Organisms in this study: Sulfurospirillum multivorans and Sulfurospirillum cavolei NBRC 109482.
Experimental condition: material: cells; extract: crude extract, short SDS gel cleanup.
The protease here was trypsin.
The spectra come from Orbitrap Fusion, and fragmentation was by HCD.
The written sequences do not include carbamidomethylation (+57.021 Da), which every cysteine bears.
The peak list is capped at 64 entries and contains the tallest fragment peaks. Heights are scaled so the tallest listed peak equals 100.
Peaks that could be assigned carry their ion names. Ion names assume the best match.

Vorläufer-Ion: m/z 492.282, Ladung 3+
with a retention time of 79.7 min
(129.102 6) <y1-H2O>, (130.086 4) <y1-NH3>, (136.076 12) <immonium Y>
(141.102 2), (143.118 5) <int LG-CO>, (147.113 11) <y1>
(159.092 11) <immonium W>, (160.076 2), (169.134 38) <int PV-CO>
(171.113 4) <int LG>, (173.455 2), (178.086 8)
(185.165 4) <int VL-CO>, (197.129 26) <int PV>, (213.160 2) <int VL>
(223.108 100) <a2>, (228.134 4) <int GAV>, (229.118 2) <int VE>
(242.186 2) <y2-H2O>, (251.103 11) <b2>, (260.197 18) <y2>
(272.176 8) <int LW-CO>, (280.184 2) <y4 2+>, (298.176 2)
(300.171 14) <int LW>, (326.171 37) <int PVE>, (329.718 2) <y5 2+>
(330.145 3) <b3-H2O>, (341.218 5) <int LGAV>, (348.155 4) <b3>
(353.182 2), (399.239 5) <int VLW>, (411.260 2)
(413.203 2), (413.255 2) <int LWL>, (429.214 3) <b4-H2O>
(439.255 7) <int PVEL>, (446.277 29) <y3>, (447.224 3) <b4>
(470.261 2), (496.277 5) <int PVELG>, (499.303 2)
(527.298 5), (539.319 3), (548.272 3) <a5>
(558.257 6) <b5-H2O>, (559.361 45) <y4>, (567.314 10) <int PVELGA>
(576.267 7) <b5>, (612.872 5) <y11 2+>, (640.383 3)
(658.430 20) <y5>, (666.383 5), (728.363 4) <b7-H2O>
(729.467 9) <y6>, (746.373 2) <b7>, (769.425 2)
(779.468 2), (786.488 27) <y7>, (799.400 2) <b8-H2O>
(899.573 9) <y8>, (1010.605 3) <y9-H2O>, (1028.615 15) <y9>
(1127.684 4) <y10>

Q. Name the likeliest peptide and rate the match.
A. SYPVELGAVLWLK, 99%

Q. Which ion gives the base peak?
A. The peak at m/z 223.108 comes from a2, that is, the first 2 residues (SY), charge 1+, minus CO.